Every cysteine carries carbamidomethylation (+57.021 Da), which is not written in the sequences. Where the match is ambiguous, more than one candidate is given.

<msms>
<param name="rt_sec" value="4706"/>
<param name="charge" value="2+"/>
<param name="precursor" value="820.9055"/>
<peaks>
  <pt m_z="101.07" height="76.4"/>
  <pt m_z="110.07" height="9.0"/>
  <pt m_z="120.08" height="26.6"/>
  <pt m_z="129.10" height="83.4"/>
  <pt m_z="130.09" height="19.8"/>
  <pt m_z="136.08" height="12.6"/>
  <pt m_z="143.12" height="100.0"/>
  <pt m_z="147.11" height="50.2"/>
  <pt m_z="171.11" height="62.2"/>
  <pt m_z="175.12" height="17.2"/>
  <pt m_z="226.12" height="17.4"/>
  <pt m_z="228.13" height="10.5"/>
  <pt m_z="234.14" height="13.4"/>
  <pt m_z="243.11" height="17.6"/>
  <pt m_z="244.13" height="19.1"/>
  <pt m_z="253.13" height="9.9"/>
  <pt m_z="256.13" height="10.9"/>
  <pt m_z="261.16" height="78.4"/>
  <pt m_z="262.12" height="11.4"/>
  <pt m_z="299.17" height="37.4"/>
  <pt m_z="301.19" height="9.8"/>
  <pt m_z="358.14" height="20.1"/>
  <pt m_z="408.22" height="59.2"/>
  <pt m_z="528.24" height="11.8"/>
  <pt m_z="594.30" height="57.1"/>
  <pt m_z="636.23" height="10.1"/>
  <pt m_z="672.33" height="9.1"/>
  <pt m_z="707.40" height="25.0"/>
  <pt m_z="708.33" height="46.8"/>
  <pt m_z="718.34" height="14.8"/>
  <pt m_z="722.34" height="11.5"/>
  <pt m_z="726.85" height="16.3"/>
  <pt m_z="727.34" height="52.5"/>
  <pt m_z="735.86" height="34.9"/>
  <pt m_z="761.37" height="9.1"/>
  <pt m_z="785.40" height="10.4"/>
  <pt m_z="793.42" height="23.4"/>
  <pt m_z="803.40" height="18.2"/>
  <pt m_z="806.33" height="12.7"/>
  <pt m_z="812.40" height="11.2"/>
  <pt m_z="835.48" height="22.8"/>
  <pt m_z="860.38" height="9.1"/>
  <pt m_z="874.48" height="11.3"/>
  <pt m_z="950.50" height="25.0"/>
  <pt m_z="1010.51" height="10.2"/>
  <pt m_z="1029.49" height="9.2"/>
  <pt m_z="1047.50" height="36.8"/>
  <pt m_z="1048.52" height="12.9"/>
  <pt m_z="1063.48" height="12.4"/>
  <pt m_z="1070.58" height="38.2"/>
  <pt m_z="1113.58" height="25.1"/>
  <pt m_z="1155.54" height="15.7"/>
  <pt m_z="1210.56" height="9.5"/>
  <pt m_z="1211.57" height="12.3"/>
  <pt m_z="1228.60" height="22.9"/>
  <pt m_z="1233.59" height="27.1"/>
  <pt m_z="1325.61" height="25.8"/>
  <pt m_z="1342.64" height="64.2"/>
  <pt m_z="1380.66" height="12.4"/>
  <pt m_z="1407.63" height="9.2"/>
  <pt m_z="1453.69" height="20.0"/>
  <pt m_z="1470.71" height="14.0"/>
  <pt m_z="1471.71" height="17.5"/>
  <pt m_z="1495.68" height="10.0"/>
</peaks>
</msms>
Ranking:
- AVQNDYDKLWFNK 99%
Mass error: -1.8 ppm
Explained intensity: 77%
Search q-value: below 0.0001
Fragment ions:
immonium Q	101.07
immonium F	120.08
y1-H2O	129.10
y1-NH3	130.09
immonium Y	136.08
a2	143.12
y1	147.11
b2	171.11
internal VQ	228.13
internal QN	243.11
y2-NH3	244.13
y2	261.16
internal FN	262.12
b3	299.17
internal QND	358.14
y3	408.22
b5	528.24
y4	594.30
y5	707.40
y11-H2O(2+)	726.85
y11-NH3(2+)	727.34
y11(2+)	735.86
y12(2+)	785.40
b7	806.33
precursor-NH3(2+)	812.40
y6	835.48
y7	950.50
b9-H2O	1029.49
b9	1047.50
y8	1113.58
y9-NH3	1211.57
y9	1228.60
b10	1233.59
y10-NH3	1325.61
y10	1342.64
b11	1380.66
y11-NH3	1453.69
y11	1470.71
y11 isotope	1471.71

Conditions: Digestion of the proteins employed trypsin. MS2 spectra: HCD, acquired on Orbitrap Exploris 480.